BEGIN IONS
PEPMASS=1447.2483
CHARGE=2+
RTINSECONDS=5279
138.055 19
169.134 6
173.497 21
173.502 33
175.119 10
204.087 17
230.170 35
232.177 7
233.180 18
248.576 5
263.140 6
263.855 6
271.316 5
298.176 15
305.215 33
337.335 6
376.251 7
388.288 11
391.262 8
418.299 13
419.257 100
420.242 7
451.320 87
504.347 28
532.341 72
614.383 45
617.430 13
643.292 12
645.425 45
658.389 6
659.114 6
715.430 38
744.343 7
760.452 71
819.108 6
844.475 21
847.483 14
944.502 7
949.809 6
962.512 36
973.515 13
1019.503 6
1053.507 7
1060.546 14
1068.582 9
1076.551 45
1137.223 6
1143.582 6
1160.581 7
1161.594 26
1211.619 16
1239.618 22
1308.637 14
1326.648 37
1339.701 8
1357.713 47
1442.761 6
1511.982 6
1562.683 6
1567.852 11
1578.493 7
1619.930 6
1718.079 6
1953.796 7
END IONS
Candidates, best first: {"[+304.2071]-NILDSDNYSPIPVTSEETYK[+304.2071]": "99%"}
Theoretical neutral mass: 2892.4890 Da
Intensity explained: 73%
Protein: Exocyst complex component (Exoc6b, A0ABK0M2U2)
Protein positions: 446-465
Species: Rattus norvegicus
Precursor neutral mass: 2892.482 Da
Ions assigned:
298.176,int SPI
305.215,intact tag
391.262,a1
419.257,b1
451.320,y1
504.347,a2
532.341,b2
614.383,y2
617.430,a3
643.292,int PVTSEE
645.425,b3
715.430,y3
760.452,b4
844.475,y4
847.483,b5
944.502,b6-18
962.512,b6
973.515,y5
1060.546,y6
1076.551,b7
1143.582,y7-18
1161.594,y7
1211.619,a8
1239.618,b8
1308.637,b9-18
1326.648,b9
1339.701,y9-18
1357.713,y9
1567.852,y11

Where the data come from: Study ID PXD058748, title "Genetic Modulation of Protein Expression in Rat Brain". Sampled organism(s): Rattus norvegicus. The sample: material: whole brain. enzyme=trypsin. Spectra from Orbitrap Fusion, fragmentation method HCD.